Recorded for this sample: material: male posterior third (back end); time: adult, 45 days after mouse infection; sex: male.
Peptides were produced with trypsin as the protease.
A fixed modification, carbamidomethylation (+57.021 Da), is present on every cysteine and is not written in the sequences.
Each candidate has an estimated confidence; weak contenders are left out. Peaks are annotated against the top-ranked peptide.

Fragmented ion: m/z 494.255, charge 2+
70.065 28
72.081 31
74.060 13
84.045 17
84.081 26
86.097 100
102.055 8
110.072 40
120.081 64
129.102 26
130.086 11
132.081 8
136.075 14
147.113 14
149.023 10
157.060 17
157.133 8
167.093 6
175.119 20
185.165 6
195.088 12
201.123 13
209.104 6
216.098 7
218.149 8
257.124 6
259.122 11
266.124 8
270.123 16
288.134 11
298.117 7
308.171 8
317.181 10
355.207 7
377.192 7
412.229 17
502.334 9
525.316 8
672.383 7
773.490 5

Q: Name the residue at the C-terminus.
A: Lysine, K.

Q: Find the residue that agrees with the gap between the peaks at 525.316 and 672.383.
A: The difference is 147.067, which corresponds to phenylalanine (F), residue mass 147.068.

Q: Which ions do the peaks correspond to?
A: 147.113 is y1 +K, 218.149 is y2 +A, 355.207 is y3 +H, 412.229 is y4 +G, 525.316 is y5 +L, 672.383 is y6 +F, 129.102 is y1-H2O, 130.086 is y1-NH3, 201.123 is y2-NH3, 298.117 is b2-H2O, 102.055 is a1, 288.134 is a2, 167.093 is int. GH-CO, 195.088 is int. GH, 209.104 is int. HA, 266.124 is int. GHA, 308.171 is int. LGH, 84.045 is immonium E-H2O, 84.081 is immonium K-NH3, 86.097 is immonium L/I, 110.072 is immonium H, 120.081 is immonium F

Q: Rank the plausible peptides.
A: EWFLGHAK, confident

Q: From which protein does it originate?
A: Glucose-6-phosphate isomerase (G4VPH5), residues 218 to 225.